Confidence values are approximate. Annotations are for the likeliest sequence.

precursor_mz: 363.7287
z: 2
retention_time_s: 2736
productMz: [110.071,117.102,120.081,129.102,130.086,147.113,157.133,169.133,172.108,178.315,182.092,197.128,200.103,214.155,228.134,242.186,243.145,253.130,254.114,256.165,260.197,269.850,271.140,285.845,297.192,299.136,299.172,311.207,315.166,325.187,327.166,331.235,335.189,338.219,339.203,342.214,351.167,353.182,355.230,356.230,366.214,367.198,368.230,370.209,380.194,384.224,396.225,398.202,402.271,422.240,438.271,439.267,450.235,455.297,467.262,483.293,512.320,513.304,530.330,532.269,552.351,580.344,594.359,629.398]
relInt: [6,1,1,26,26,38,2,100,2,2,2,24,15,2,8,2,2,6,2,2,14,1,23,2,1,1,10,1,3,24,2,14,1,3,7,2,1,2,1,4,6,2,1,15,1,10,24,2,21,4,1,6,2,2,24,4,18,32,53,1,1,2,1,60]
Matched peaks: 147.113 y1+ +K; 260.197 y2+ +I; 331.235 y3+ +A; 402.271 y4+ +A; 530.330 y5+ +Q; 629.398 y6+ +V; 197.128 b2+ +PV; 325.187 b3+ +Q; 396.225 b4+ +A; 467.262 b5+ +A; 580.344 b6+ +I; 129.102 y1-H2O+; 130.086 y1-NH3+; 242.186 y2-H2O+; 513.304 y5-NH3+; 450.235 b5-NH3+; 169.133 a2+; 297.192 a3+; 368.230 a4+; 439.267 a5+; 552.351 a6+; 172.108 int(QA-CO); 200.103 int(QA); 228.134 int(VQ); 256.165 int(AAI); 271.140 int(QAA); 299.172 int(VQA); 370.209 int(VQAA); 384.224 int(QAAI)
Candidates, best first:
  PVQAAIK	99%
Elemental formula: C33H59N9O9
Mass error: -1.0 ppm
Share of listed intensity explained: 85%
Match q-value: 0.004
Residues the ladder does not order: none

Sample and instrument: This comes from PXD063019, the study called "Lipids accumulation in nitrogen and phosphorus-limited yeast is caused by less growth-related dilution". Organisms in this study: Yarrowia lipolytica and Rhodotorula toruloides. The peptides result from digestion with trypsin. Fragmentation method: HCD.